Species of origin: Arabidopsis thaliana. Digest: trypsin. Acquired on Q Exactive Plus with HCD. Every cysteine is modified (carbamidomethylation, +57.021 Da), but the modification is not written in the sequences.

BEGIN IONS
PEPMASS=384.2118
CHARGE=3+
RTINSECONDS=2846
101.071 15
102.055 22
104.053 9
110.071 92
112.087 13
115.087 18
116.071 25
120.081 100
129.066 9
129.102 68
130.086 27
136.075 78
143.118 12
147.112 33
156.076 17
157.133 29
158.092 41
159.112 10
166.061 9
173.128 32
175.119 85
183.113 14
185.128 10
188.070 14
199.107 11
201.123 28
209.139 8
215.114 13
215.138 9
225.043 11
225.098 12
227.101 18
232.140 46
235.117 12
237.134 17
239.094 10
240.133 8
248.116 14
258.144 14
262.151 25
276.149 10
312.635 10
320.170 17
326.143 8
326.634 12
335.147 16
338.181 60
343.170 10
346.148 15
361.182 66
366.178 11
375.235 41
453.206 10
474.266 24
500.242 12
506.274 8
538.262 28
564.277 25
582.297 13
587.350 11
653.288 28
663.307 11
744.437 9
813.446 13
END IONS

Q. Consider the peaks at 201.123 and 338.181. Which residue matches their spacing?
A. Measured gap 137.058 versus residue mass 137.059: a match to histidine (H).

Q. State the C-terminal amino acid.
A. Arginine, i.e. R.

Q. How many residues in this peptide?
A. Residues: 10.

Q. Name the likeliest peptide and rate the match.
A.
1. TVHPEIIEGR	very high, 99%

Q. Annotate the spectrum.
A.
m/z 110.071: H immonium
m/z 175.119: y1
m/z 361.182: y3
m/z 338.181: b3
m/z 232.140: y2
m/z 158.092: y1-NH3
m/z 173.128: a2
m/z 201.123: b2
m/z 564.277: b5
m/z 474.266: y4
m/z 102.055: E immonium
m/z 320.170: b3-H2O
m/z 183.113: b2-H2O
m/z 813.446: y7
m/z 112.087: R-NH3 immonium
m/z 215.114: y2-NH3
m/z 587.350: y5
m/z 343.170: y3-H2O

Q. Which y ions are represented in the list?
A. y1, y2, y3, y4, y5 and y7.

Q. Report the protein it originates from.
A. Abscisic acid receptor PYL9 (PYL9, Q84MC7), residues 127 to 136 (shared; other genes: 1).